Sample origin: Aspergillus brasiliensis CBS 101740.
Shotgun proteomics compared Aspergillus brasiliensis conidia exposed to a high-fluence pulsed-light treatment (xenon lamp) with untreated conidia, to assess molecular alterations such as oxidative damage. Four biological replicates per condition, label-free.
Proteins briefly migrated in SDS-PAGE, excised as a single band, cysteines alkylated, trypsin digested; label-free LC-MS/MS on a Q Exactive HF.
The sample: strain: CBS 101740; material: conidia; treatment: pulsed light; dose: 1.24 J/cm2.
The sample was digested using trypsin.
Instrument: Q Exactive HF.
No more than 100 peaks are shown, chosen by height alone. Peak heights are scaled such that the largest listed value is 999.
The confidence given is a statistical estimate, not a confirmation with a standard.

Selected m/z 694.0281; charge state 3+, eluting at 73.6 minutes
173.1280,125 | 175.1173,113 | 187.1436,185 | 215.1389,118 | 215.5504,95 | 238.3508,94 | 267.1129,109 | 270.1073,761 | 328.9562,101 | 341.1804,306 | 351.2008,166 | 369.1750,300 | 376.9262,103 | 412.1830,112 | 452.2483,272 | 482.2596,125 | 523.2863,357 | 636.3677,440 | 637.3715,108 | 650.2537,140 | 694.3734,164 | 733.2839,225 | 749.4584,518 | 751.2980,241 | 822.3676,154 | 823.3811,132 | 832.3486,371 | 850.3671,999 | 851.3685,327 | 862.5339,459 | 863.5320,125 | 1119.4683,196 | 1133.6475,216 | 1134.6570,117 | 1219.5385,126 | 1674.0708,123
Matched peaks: 270.11 -> int PGD, 351.20 -> y_3, 369.18 -> int VPGD, 452.25 -> y_4, 482.26 -> int PGDVI, 523.29 -> y_5, 636.37 -> y_6, 637.37 -> y_6 isotope, 650.25 -> b_7, 733.28 -> b_8-H2O, 749.46 -> y_7, 751.30 -> b_8, 822.37 -> a_9, 832.35 -> b_9-H2O, 850.37 -> b_9, 851.37 -> b_9 isotope, 862.53 -> y_8, 863.53 -> y_8 isotope, 1119.47 -> b_12, 1133.65 -> y_11, 1134.66 -> y_11 isotope
Candidates, best first:
#1 GGPGHEDTVPGDVIILATGFK: 99%
Modifications: none | Formula: C93H146N24O30 | Monoisotopic mass: 2079.0637 Da | Precursor mass error: -0.6 ppm | Cleavages seen: 11 of 20 | Measured neutral mass: 2079.062 Da